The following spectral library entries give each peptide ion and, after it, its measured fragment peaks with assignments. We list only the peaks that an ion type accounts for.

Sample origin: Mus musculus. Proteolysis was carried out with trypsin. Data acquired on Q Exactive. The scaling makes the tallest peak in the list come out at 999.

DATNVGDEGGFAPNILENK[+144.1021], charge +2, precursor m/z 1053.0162
145.109 314 cleaved tag
159.076 438 a2
169.097 186 AP internal
186.123 157 NV-CO internal
187.071 409 b2
198.087 256 TN-H2O internal
212.103 388 PN internal
214.119 229 NV internal
216.097 433 TN internal
270.108 477 b3-H2O
288.119 264 b3
291.214 641 y1
325.187 476 PNI internal
384.153 161 b4-H2O
388.230 206 y2-NH3
405.257 999 y2
501.230 253 b5
516.290 305 y3-H2O
534.299 757 y3
647.382 853 y4
760.468 168 y5
971.568 689 y7
Probability: 99%

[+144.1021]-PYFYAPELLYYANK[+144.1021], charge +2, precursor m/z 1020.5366
120.081 239 immonium F
136.075 381 immonium Y
145.109 748 cleaved tag
199.108 124 PE-CO internal
227.102 386 PE internal
242.162 503 b1
243.134 121 EL internal
291.215 884 y1
340.185 535 PEL internal
377.230 425 a2
388.231 145 y2-NH3
405.225 477 b2
405.258 537 y2
453.271 173 PELL internal
476.293 576 y3
524.299 983 a3
552.295 827 b3
639.357 426 y4
687.363 588 a4
715.357 768 b4
785.401 119 y5-NH3
786.394 999 b5
802.420 317 y5
1012.487 367 b7
1125.572 146 b8
1254.676 147 y9
Probability: 99%

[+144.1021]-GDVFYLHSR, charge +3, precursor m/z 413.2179
110.071 332 immonium H
112.087 21 immonium R-NH3
120.081 492 immonium F
136.076 759 immonium Y
145.108 92 cleaved tag
158.092 59 y1-NH3
175.119 281 y1
191.103 26 y3-H2O²⁺
200.109 135 y3²⁺
202.131 33 b1
223.155 35 LH-CO internal
225.098 92 HS internal
244.141 22 y2-H2O
245.124 53 y2-NH3
251.150 118 LH internal
262.151 242 y2
317.157 999 b2
338.181 21 y5²⁺
381.198 53 y3-H2O
382.182 90 y3-NH3
388.232 135 a3
399.209 352 y3
416.226 751 b3
512.294 197 y4
535.300 150 a4
563.295 260 b4
675.356 92 y5
822.430 21 y6
Probability: 99%